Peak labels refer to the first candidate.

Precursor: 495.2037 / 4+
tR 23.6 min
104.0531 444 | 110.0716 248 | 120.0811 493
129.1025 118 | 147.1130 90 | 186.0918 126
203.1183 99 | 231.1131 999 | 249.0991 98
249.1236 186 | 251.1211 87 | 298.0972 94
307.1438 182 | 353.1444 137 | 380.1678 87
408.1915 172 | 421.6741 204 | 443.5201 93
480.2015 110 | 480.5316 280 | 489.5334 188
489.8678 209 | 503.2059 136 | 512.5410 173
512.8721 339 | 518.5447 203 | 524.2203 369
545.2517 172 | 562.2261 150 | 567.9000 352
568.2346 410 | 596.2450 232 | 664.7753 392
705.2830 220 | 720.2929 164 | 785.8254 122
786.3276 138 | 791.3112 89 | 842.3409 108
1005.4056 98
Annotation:
147.1130: y1 +K
307.1438: y2 +C[+57.0215]
408.1915: y3 +T
545.2517: y4 +H
705.2830: y5 +C[+57.0215]
353.1444: y5²⁺
842.3409: y6 +H
421.6741: y6²⁺
1005.4056: y7 +Y
503.2059: y7²⁺
596.2450: y8²⁺ +W
664.7753: y9²⁺ +H
443.5201: y9³⁺
785.8254: y11²⁺ +NQ
524.2203: y11³⁺
567.9000: y12³⁺ +M
129.1025: y1-H2O
720.2929: y10-NH3²⁺
249.1236: a2
380.1678: a3
298.0972: internal-HC[+57.0215]
104.0531: imm(M)
110.0716: imm(H)
120.0811: imm(F)
568.2346: y12³⁺ isotope
786.3276: y11²⁺ isotope
Sequence: EFMNQHWYHC[+57.0215]HTC[+57.0215]K, probability 0.99
Mods: carbamidomethylation on C10 and carbamidomethylation on C13
Intensity explained: 63%
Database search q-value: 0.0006
From protein: E3 ubiquitin-protein ligase UBR4 (UBR4, Q5T4S7)
Organism: Homo sapiens
Order taken from the database: E1-F2, N4-Q5

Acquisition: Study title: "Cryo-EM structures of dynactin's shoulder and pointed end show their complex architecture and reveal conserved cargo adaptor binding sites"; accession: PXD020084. The origin of the sample is Homo sapiens. The sample: run type: fraction series; material: purified dynactin complex from brain; treatment: BS3 crosslinking; dose: 1.5 mM BS3; time: 2 hours crosslinking at 4 °C; extract: strong cation exchange crosslink enrichment; fraction: SCX fractions 24-27. The protease here was trypsin. Analysis was carried out on Orbitrap Fusion Lumos.